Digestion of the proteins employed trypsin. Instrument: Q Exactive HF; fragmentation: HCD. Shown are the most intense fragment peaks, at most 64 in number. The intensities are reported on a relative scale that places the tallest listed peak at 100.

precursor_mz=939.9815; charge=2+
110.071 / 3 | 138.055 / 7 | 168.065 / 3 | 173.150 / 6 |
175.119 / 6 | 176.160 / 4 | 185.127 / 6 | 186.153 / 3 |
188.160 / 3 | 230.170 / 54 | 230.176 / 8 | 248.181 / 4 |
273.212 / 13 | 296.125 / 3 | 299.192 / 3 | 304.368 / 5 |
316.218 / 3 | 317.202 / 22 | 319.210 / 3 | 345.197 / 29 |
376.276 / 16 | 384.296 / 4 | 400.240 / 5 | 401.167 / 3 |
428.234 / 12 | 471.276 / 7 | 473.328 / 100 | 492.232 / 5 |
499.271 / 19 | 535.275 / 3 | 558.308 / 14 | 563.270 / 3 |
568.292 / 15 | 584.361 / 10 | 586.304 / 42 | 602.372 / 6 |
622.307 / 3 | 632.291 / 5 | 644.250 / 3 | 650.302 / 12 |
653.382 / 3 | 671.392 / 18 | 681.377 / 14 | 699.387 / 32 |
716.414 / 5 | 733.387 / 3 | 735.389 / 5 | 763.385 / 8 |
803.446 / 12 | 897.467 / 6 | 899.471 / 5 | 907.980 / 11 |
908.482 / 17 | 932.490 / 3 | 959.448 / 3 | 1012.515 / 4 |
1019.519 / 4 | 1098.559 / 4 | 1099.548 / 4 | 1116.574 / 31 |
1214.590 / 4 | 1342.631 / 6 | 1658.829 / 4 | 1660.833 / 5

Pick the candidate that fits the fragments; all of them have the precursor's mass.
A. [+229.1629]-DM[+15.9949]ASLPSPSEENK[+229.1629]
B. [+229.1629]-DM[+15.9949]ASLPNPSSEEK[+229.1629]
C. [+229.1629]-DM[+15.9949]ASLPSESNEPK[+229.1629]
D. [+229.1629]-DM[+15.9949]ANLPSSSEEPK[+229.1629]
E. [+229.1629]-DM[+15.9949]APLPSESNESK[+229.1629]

C
b and y ions matched in the spectrum: 9 for A, 8 for B, 13 for C, 6 for D and 4 for E.

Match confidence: 0.99
Ion assignments: 376.276 -> y1; 473.328 -> y2; 602.372 -> y3; 716.414 -> y4; 803.446 -> y5; 932.490 -> y6; 1019.519 -> y7; 1116.574 -> y8; 345.197 -> b1; 492.232 -> b2; 563.270 -> b3; 650.302 -> b4; 763.385 -> b5; 584.361 -> y3-H2O; 699.387 -> y4-NH3; 1098.559 -> y8-H2O; 1099.548 -> y8-NH3; 428.234 -> b2-CH4SO; 499.271 -> b3-CH4SO; 586.304 -> b4-CH4SO; 632.291 -> b4-H2O; 1012.515 -> b8-CH4SO; 1342.631 -> b11-CH4SO; 317.202 -> a1; 535.275 -> a3; 622.307 -> a4; 735.389 -> a5; 907.980 -> p-CH4SO^2; 401.167 -> int(PSES); 644.250 -> int(PSESNE); 230.170 -> intact tag; 908.482 -> p-CH4SO^2 M+1